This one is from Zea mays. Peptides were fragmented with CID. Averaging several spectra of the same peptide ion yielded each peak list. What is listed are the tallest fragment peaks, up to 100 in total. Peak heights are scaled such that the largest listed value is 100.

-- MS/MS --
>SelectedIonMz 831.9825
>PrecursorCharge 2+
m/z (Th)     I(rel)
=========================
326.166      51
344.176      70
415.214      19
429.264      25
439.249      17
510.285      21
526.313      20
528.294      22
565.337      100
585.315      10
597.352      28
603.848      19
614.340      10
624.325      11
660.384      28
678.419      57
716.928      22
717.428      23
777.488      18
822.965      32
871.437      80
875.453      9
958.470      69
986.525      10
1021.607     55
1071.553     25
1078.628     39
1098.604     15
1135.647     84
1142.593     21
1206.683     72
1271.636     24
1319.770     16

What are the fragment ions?
565.337 is y5; 678.419 is y6; 777.488 is y7; 1021.607 is y9; 1078.628 is y10; 1135.647 is y11; 1206.683 is y12; 603.848 is y12^2; 1319.770 is y13; 660.384 is y13^2; 716.928 is y14^2; 344.176 is b3; 528.294 is b5; 585.315 is b6; 1098.604 is b11; 326.166 is b3-H2O; 439.249 is b4-H2O; 510.285 is b5-H2O; 624.325 is b7-H2O; 822.965 is parent-H2O^2; 717.428 is y14^2 M+1

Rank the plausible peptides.
ETLIAGGPFVLPLAHK - 0.99

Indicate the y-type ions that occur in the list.
y5, y6, y7, y9, y10, y11, y12, y13 and y14.

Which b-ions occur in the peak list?
b3, b5, b6 and b11.